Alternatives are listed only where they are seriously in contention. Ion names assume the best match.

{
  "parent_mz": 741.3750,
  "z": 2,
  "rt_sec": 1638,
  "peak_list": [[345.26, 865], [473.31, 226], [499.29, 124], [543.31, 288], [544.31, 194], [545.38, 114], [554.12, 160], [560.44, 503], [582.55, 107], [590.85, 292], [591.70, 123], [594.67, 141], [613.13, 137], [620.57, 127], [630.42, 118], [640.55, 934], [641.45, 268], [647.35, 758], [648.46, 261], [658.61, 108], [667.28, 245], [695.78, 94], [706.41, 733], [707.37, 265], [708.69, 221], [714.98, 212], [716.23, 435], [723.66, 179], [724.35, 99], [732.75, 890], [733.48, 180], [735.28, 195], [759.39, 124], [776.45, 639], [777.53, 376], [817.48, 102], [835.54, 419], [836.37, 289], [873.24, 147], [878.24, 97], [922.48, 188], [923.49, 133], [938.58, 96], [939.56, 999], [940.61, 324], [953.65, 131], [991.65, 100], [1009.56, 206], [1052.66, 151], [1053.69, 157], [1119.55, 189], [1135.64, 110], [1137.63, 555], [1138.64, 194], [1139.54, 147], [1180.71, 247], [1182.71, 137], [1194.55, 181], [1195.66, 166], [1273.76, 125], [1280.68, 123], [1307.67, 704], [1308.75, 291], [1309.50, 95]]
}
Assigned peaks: y3 345.26, y4 473.31, b5 543.31, y5 560.44, y10++ 590.85, y11++ 640.55, y6 647.35, y6 iso1 648.46, b6 706.41, b6 iso1 707.37, p-H2O++ 732.75, y7-NH3 759.39, y7 776.45, y7 iso1 777.53, b7-H2O 817.48, b7 835.54, b7 iso1 836.37, b8 922.48, b8 iso1 923.49, y8 939.56, y8 iso1 940.61, b9 1009.56, y9 1052.66, b10-H2O 1119.55, b10 1137.63, b10 iso1 1138.64, y10 1180.71, b11 1194.55, b11 iso1 1195.66, b12 1307.67, b12 iso1 1308.75
Leading candidate: AMVQLYESSQGLR
Certainty: confident
Alternatives: none
Theoretical neutral mass: 1480.7344 Da
Error: +0.7 ppm
Explained intensity: 71%
Bond coverage: 11 of 12
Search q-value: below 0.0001
Order not shown by the fragments: A1-M2

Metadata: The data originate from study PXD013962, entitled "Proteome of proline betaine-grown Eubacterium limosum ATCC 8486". The sample was prepared from Eubacterium limosum. Digestion protease: trypsin. The instrument in this experiment was Orbitrap Fusion. Fragment tolerance: 0.5 m/z.